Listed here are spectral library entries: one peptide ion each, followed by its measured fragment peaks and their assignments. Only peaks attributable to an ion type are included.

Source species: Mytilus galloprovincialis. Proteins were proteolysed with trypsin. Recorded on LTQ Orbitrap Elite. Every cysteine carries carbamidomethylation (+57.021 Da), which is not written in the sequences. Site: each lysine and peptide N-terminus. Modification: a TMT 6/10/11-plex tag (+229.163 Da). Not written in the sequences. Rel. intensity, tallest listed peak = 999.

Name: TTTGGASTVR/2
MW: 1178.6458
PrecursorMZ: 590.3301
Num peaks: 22
158.092 210 y1-NH3
175.119 983 y1
230.170 909 tag ion
257.161 147 y2-NH3
274.187 215 y2
287.134 68 internal TGGA
303.223 187 a1
331.219 241 b1
404.269 67 a2
432.267 146 b2
462.267 70 y4
533.310 92 b3
647.354 999 b5
690.400 248 a6
718.393 777 b6
748.397 337 y8
787.414 178 b7-H2O
805.424 571 b7
849.445 783 y9
878.473 221 a8
888.455 219 b8-H2O
906.471 581 b8
Match confidence: 99%

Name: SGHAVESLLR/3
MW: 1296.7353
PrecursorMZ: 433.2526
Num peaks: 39
102.054 89 immonium E
110.071 855 immonium H
112.087 47 immonium R-NH3
143.118 118 internal AV-CO
157.108 23 y1-H2O
158.092 113 y1-NH3
171.113 37 internal AV
173.129 41 internal SL-CO
175.119 463 y1
199.071 43 internal ES-H2O
201.124 68 internal SL
217.082 28 internal ES
229.118 27 internal VE
230.170 351 tag ion
256.145 49 b3^2
271.176 162 y2-NH3
288.203 69 y2
298.139 33 internal VES-H2O
312.155 76 internal ESL-H2O
316.151 57 internal VES
317.202 99 b1
330.166 59 internal ESL
346.228 127 a2
356.214 42 b2-H2O
374.223 999 b2
384.261 34 y3-NH3
387.186 28 internal AVES
401.287 52 y3
471.292 41 y4-NH3
483.288 265 a3
488.318 398 y4
511.282 537 b3
554.324 68 a4
582.318 135 b4
599.350 102 y5-H2O
617.361 587 y5
716.429 481 y6
787.468 241 y7
810.425 26 b6
Match confidence: 99%

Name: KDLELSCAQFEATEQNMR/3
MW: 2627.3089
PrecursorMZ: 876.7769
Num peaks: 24
101.070 77 immonium Q
120.081 241 immonium F
133.042 60 immonium C(cam)
175.118 157 y1
230.170 167 tag ion
306.157 105 y2
531.232 110 y4-NH3
548.259 351 y4
677.301 155 y5
702.451 165 b2
778.350 441 y6
815.537 114 b3
849.386 631 y7
944.582 320 b4
978.433 467 y8
1057.662 198 b5
1125.500 999 y9
1144.690 194 b6
1236.520 297 y10-NH3
1253.549 444 y10
1324.582 502 y11
1484.621 100 y12
1571.637 676 y13
1684.721 160 y14
Match confidence: 99%